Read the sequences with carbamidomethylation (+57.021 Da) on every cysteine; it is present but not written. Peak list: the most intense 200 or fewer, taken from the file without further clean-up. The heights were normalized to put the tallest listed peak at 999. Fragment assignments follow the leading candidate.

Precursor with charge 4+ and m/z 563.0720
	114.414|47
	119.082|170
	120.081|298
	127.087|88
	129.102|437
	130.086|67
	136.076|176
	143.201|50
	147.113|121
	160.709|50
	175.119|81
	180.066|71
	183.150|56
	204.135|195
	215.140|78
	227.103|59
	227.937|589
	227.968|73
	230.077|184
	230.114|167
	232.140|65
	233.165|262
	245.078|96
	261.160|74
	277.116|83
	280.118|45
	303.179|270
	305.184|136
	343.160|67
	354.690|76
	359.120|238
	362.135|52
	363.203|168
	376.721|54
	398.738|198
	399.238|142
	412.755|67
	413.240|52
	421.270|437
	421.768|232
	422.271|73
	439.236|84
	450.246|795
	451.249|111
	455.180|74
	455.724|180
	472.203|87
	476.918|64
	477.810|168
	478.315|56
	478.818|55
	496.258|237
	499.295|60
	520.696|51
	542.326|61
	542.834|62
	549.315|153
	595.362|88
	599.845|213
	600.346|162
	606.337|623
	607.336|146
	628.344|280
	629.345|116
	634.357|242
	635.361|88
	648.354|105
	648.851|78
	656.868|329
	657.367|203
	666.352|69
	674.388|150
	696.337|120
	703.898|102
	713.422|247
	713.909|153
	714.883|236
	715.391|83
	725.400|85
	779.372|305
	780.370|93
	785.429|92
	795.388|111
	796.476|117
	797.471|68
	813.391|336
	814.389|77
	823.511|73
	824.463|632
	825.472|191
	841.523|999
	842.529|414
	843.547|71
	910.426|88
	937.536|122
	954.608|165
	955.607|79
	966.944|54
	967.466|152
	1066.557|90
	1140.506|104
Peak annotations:
| m/z | ion |
|---|---|
| 129.102 | y1-H2O |
| 130.086 | y1-NH3 |
| 147.113 | y1 |
| 204.135 | y2 |
| 230.114 | b2 |
| 305.184 | y3 |
| 343.160 | LND internal |
| 354.690 | b6-NH3++ |
| 359.120 | NDE internal |
| 363.203 | b6++ |
| 399.238 | LRE internal |
| 412.755 | y8-NH3++ |
| 421.270 | y8++ |
| 421.768 | y8++ 13C |
| 422.271 | y8++ 13C2 |
| 472.203 | LNDE internal |
| 477.810 | y9++ |
| 478.315 | y9++ 13C |
| 478.818 | y9++ 13C2 |
| 499.295 | b4 |
| 542.326 | y10++ |
| 599.845 | y11++ |
| 600.346 | a5 |
| 628.344 | b5 |
| 629.345 | b5 13C |
| 648.354 | y12-NH3++ |
| 648.851 | y12-NH3++ 13C |
| 656.868 | y12++ |
| 657.367 | y12++ 13C |
| 713.422 | y13++ |
| 725.400 | b6 |
| 823.511 | y8-H2O |
| 824.463 | b7 |
| 825.472 | b7 13C |
| 841.523 | y8 |
| 842.529 | y8 13C |
| 937.536 | b8 |
| 954.608 | y9 |
| 955.607 | y9 13C |
Leading candidate: TQLREPVLNDELPGRIITGK, 0.99
Elemental formula: C98H169N29O31 | Theoretical neutral mass: 2248.2539 Da | Mass error: +2.2 ppm | Intensity explained: 46% | Bond coverage: 13 of 19 | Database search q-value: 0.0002

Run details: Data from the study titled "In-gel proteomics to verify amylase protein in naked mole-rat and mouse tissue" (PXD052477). The study covers Mus musculus and Heterocephalus glaber. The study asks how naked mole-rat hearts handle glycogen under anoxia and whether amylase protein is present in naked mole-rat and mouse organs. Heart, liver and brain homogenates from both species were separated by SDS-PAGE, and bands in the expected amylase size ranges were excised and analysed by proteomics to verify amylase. Sample details: extract: in-gel tryptic digest. Digestion enzyme: trypsin. The measurements used Orbitrap Exploris 480 as the mass spectrometer and HCD for fragmentation.